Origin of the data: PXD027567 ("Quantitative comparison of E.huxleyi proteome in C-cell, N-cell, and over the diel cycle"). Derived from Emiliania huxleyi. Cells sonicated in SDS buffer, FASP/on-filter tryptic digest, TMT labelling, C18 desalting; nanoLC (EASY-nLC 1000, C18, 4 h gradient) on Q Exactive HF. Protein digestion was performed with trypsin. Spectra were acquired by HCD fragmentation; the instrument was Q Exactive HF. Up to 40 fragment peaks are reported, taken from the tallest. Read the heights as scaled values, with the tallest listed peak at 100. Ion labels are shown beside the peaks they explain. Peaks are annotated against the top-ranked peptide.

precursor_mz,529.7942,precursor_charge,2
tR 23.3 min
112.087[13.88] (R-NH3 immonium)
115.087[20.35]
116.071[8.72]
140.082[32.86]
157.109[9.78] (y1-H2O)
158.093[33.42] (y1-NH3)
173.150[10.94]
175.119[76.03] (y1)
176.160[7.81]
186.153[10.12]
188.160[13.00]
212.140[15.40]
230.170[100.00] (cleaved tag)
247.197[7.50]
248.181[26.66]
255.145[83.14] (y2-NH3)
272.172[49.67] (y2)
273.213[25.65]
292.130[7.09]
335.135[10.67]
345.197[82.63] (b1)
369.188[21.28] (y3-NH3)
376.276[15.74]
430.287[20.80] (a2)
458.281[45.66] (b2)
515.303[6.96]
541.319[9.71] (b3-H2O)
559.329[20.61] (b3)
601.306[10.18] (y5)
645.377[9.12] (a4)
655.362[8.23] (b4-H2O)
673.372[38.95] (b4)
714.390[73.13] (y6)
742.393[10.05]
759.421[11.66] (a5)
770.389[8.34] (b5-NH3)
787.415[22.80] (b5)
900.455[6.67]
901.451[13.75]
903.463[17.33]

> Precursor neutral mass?
With 1.00728 as the proton mass, (m/z − 1.00728) × 2 = 1057.574 Da.

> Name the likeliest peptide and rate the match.
[TMT6plex]-DITNNPR
Estimated probability: 0.99

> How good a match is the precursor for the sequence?
Theory gives m/z 529.7932; the error is then +1.8 ppm.

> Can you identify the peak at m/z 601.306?
m/z 601.306 is y5: the last 5 residues (TNNPR), charge 1+.